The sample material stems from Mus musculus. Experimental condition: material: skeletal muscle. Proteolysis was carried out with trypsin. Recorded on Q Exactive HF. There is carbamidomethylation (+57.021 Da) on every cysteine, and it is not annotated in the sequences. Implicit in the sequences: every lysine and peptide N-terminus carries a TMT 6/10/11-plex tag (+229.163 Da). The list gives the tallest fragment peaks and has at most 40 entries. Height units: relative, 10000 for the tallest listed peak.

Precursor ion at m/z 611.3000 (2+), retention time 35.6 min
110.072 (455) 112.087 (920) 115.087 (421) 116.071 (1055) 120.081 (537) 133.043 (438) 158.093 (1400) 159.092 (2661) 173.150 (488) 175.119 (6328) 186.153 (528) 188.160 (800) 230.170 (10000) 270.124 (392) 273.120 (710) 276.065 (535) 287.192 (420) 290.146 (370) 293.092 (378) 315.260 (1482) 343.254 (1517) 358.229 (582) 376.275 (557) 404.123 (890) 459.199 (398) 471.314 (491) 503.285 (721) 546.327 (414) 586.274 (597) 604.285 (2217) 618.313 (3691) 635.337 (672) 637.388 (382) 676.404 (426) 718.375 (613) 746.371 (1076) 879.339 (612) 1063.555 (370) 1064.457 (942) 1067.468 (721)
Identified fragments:
112.087	imm R-17
133.043	imm C(cam)
158.093	y1-17
159.092	imm W
175.119	y1
230.170	cleaved tag
273.120	y2-17
276.065	internal CD
290.146	y2
315.260	a1
343.254	b1
404.123	internal CDQ
459.199	y3-17
503.285	b2
586.274	y4-18
604.285	y4
618.313	b3
718.375	a4
746.371	b4
879.339	y6
Likeliest peptide: ICDQWDR
Probability: 99%
Lower-ranked matches: none
PTMs: only the fixed ones
Formula: C49[13C]4H81N14[15N]O16S
Theoretical neutral mass: 1220.5811 Da
Precursor error: +3.6 ppm
Share of listed intensity explained: 77%
Bonds covered: 6 of 6
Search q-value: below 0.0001
Protein: Alpha-actinin-2 (Actn2, Q9JI91)
Protein positions: 486-492
Precursor neutral mass: 1220.585 Da